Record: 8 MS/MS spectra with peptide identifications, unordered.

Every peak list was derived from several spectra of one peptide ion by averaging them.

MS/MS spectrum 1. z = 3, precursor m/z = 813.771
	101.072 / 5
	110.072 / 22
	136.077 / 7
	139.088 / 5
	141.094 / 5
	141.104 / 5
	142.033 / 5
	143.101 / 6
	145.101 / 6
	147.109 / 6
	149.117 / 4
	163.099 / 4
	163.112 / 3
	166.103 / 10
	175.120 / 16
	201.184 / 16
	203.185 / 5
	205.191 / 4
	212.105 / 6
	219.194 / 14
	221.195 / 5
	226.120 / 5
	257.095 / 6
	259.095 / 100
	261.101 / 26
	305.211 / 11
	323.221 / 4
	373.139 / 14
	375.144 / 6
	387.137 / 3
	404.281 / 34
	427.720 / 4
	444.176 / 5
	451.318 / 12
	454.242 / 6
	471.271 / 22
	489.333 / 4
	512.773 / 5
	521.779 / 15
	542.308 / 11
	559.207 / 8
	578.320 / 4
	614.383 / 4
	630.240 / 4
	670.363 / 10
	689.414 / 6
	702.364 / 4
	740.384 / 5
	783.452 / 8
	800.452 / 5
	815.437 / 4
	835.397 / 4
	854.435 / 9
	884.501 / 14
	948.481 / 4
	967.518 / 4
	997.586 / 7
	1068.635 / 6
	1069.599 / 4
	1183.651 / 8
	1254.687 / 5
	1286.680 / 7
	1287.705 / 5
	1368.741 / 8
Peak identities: 451.318 y1, 614.383 y2, 800.452 y4, 1287.705 y9, 740.384 b4, 854.435 b5, 967.518 b6, 1069.599 y7-H2O, 1183.651 y8-NH3, 136.077 imm(Y), 305.211 intact tag
Sequence: (+304.21)-SSFNNINASISSIN(+0.98)AYK(+304.21) - 90%

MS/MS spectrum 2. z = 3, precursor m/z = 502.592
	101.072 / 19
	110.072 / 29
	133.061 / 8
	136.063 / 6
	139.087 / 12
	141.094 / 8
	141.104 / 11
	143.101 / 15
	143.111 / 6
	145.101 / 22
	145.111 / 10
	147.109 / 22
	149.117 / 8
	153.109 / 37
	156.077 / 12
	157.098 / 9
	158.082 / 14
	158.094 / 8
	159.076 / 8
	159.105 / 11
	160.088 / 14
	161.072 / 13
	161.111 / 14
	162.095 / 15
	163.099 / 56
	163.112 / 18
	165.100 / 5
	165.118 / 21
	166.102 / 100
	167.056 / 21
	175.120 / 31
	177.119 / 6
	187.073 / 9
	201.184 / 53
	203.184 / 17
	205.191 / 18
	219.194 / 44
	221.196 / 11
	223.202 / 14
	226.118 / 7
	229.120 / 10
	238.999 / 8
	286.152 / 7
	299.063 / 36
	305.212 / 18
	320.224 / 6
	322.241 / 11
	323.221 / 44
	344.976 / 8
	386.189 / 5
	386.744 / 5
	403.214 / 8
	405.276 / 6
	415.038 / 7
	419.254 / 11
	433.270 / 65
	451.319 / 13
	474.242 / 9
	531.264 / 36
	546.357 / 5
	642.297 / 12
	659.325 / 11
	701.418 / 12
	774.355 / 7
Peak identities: 175.120 y1, 474.242 y4, 531.264 y5, 659.325 y6, 774.355 y7, 433.270 b1, 546.357 b2, 158.094 y1-NH3, 286.152 y2-NH3, 642.297 y6-NH3, 405.276 a1, 101.072 imm(Q), 305.212 intact tag
Sequence: (+304.21)-QIDAN(+0.98)QGGNQR - 99%

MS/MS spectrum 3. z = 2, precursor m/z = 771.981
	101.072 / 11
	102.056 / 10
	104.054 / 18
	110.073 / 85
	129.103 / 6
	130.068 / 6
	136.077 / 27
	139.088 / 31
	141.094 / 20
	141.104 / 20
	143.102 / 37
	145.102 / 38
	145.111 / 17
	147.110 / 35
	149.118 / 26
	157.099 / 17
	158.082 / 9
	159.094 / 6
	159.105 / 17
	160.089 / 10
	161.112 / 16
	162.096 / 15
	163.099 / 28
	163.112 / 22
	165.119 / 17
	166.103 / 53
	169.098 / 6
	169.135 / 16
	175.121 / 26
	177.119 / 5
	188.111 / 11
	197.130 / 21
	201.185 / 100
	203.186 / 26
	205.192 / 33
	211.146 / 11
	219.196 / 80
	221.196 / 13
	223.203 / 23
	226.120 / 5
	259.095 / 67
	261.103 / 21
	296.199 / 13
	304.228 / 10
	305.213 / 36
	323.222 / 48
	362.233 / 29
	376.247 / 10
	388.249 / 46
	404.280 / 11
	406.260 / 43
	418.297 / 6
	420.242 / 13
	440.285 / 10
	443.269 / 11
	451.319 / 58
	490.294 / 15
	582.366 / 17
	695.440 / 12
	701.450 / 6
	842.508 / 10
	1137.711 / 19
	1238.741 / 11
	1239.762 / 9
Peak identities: 451.319 y1, 582.366 y2, 695.440 y3, 842.508 y4, 1137.711 y7, 406.260 b1, 701.450 b4, 104.054 imm(M), 305.213 intact tag
Sequence: (+304.21)-TPVVFIMK(+304.21) - 90%

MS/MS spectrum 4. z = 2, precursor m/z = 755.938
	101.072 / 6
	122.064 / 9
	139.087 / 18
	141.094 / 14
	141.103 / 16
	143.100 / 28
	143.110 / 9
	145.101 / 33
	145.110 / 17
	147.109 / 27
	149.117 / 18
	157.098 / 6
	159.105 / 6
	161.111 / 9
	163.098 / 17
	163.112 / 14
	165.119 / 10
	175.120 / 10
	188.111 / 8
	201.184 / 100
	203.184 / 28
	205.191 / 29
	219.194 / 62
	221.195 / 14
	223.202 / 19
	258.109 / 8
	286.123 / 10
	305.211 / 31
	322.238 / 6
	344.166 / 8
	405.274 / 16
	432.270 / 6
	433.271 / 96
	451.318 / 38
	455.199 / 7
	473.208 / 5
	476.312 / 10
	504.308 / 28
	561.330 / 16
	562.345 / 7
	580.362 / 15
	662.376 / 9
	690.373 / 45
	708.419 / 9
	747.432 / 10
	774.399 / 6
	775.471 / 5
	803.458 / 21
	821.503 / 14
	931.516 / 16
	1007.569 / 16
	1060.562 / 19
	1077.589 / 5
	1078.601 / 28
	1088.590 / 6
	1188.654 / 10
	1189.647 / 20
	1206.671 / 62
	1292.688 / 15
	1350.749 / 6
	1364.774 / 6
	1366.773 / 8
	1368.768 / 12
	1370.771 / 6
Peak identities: 451.318 y1, 580.362 y2, 708.419 y3, 821.503 y4, 1007.569 y6, 1078.601 y7, 433.271 b1, 504.308 b2, 561.330 b3, 690.373 b4, 803.458 b5, 931.516 b6, 1060.562 b7, 562.345 y2-H2O, 405.274 a1, 476.312 a2, 662.376 a4, 775.471 a5, 747.432 precursor-NH3 2+, 258.109 int(AGE), 101.072 imm(Q), 305.211 intact tag
Sequence: (+304.21)-QAGELQEK(+304.21) - 99%

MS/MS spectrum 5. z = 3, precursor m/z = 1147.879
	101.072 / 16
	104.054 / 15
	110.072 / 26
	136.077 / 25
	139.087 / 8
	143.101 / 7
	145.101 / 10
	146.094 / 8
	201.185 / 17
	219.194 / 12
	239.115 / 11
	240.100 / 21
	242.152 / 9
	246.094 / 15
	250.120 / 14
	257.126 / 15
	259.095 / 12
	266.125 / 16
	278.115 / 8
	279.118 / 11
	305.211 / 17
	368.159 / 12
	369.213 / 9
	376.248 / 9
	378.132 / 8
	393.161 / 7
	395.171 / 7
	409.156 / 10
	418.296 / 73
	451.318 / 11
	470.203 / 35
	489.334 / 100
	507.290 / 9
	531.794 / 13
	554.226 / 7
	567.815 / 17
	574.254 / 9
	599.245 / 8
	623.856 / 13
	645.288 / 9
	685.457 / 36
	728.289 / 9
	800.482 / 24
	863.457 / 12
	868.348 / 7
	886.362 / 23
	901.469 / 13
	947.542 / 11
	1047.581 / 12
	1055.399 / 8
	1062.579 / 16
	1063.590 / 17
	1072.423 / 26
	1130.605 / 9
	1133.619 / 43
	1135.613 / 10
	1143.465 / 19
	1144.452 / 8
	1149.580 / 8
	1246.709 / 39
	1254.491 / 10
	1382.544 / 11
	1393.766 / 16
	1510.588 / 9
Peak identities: 470.203 y4, 599.245 y5, 728.289 y6, 886.362 y8, 1072.423 y10, 1143.465 y11, 418.296 b1, 489.334 b2, 685.457 b4, 800.482 b5, 947.542 b6, 1062.579 b7, 1133.619 b8, 1246.709 b9, 1393.766 b10, 868.348 y8-H2O, 1055.399 y10-NH3, 1254.491 y12-NH3, 1382.544 y13-NH3, 1510.588 y14-NH3, 242.152 int(LQ), 246.094 int(MN), 250.120 int(NY-CO), 257.126 int(QQ), 259.095 int(EE), 266.125 int(HQ), 278.115 int(NY), 279.118 int(FM), 378.132 int(N(+0.98)FD), 393.161 int(FMN), 395.171 int(EHQ), 409.156 int(MNY), 574.254 int(PVN(+0.98)FD), 645.288 int(PVN(+0.98)FDA), 101.072 imm(Q), 104.054 imm(M), 110.072 imm(H), 136.077 imm(Y), 305.211 intact tag, 1063.590 b7 13C, 1144.452 y11 13C
Sequence: (+304.21)-LAPVN(+0.98)FDALFMNYLQQQAGEGTEEHQDA - 99%

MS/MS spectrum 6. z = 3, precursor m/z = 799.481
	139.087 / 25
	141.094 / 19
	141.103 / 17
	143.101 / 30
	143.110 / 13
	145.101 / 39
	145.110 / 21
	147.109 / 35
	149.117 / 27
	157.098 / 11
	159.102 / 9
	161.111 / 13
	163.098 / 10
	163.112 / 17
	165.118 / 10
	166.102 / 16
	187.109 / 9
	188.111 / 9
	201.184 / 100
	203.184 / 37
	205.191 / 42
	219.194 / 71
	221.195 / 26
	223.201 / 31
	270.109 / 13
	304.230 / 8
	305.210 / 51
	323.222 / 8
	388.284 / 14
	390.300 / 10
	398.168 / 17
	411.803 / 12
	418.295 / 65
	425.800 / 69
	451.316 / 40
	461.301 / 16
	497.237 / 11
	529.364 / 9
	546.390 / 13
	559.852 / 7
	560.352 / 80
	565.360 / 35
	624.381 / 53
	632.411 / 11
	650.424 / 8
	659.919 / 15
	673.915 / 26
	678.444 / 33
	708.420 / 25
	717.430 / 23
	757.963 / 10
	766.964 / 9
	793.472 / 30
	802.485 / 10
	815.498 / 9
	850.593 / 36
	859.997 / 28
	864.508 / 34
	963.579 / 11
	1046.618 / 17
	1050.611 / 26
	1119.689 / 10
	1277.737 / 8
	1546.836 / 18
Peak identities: 451.316 y1, 565.360 y2, 678.444 y3, 793.472 y4, 864.508 y5, 963.579 y6, 1050.611 y7, 1277.737 y9, 1546.836 y12, 418.295 b1, 850.593 b2, 425.800 b2 2+, 1119.689 b5, 560.352 b5 2+, 624.381 b6 2+, 673.915 b7 2+, 717.430 b8 2+, 766.964 b9 2+, 802.485 b10 2+, 859.997 b11 2+, 708.420 b8-H2O 2+, 757.963 b9-H2O 2+, 390.300 a1, 187.109 int(VS), 270.109 int(PGD), 398.168 int(PGDQ), 497.237 int(PGDQV), 305.210 intact tag
Sequence: (+304.21)-LK(+304.21)PGDQVSVADLNK(+304.21) - 99%

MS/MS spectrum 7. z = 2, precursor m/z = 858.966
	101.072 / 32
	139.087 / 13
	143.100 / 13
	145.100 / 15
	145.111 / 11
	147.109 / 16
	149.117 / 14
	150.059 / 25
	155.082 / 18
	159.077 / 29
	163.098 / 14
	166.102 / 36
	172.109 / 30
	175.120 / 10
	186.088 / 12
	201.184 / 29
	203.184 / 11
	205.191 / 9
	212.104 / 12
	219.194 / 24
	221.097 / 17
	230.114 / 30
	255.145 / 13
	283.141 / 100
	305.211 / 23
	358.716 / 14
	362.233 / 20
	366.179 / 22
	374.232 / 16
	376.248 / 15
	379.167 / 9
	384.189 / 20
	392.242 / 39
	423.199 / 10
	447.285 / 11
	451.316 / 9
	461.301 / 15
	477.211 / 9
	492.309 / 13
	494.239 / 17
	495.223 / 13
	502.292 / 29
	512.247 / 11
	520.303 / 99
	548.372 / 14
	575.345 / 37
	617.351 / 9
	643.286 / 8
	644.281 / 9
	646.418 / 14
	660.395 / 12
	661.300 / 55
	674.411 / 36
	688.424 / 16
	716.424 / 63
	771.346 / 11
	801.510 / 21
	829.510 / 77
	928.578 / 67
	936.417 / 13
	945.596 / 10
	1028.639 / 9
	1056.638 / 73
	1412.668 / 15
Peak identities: 150.059 y1, 221.097 y2, 379.167 y4, 661.300 y7, 392.242 b1, 520.303 b2, 617.351 b3, 716.424 b4, 829.510 b5, 928.578 b6, 1056.638 b7, 643.286 y7-H2O, 644.281 y7-NH3, 771.346 y8-H2O, 502.292 b2-H2O, 492.309 a2, 688.424 a4, 801.510 a5, 1028.639 a7, 212.104 int(TGA-H2O), 230.114 int(TGA), 283.141 int(QPG), 384.189 int(PGQT), 512.247 int(PGQTGA), 101.072 imm(Q), 305.211 intact tag
Sequence: (+304.21)-SQPVLVQPGQTGAM - 99%

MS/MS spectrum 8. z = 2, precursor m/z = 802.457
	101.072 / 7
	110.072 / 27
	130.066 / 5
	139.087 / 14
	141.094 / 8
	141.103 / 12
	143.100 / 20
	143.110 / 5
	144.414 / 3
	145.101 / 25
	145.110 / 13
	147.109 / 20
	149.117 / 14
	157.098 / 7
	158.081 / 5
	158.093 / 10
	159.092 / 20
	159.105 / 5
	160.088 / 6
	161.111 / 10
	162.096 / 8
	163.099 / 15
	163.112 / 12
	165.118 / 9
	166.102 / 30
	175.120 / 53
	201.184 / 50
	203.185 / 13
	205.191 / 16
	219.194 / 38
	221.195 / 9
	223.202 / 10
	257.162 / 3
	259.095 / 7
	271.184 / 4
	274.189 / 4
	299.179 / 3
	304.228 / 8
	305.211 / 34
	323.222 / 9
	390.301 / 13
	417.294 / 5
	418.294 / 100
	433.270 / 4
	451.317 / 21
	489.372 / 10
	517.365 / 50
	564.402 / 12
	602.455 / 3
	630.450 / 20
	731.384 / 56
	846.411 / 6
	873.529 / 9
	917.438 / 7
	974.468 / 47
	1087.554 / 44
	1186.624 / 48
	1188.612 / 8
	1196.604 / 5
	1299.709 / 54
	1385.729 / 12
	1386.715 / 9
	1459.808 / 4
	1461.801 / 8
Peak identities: 175.120 y1, 274.189 y2, 731.384 y7, 846.411 y8, 917.438 y9, 974.468 y10, 1087.554 y11, 1186.624 y12, 418.294 b1, 517.365 b2, 630.450 b3, 873.529 b6, 158.093 y1-NH3, 257.162 y2-NH3, 390.301 a1, 489.372 a2, 602.455 a3, 101.072 imm(Q), 305.211 intact tag
Sequence: (+304.21)-LVIGADGANSQVR - 99%

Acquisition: Origin (species): Escherichia coli. Ion dissociation was performed by HCD.